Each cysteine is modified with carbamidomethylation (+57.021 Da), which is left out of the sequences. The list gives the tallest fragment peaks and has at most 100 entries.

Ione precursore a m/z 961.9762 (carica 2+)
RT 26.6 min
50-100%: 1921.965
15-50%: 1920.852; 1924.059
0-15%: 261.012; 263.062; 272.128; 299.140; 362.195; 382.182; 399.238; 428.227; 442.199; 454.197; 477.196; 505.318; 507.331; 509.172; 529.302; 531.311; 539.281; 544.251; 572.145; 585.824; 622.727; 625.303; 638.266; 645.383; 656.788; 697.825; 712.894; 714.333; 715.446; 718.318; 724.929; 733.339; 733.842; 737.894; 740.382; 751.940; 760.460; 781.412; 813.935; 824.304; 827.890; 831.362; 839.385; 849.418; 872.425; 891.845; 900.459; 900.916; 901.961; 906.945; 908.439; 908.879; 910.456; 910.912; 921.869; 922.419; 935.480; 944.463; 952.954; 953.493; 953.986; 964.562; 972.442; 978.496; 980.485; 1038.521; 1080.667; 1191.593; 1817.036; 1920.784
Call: AKDEQAAEEFAVETTKR
Assignment confidence: 90%
Mods: none
Elemental formula: C81H131N23O31
Calculated monoisotopic mass: 1921.9381 Da
Share of listed intensity explained: 4%
Backbone bonds with an ion: 4 of 16
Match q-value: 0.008
Measured neutral mass: 1921.938 Da
Order not fixed by the main ion series: A1-E4, Q5-A7, F10-E13, T14-R17
Ion assignments: 505.318 y4, 625.303 b6-H2O, 714.333 b7, 740.382 y13++, 952.954 precursor-H2O++, 972.442 b9, 1191.593 y10-H2O

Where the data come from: The sample was prepared from Arabidopsis thaliana. The study seeks proteins that interact with the kinase BSK1 in Arabidopsis. Recorded for this sample: material: seedlings; time: 10 days; extract: anti-GFP immunoprecipitation. Peptides were generated by digestion with trypsin. The instrument in this experiment was timsTOF Pro; ions were fragmented by CID.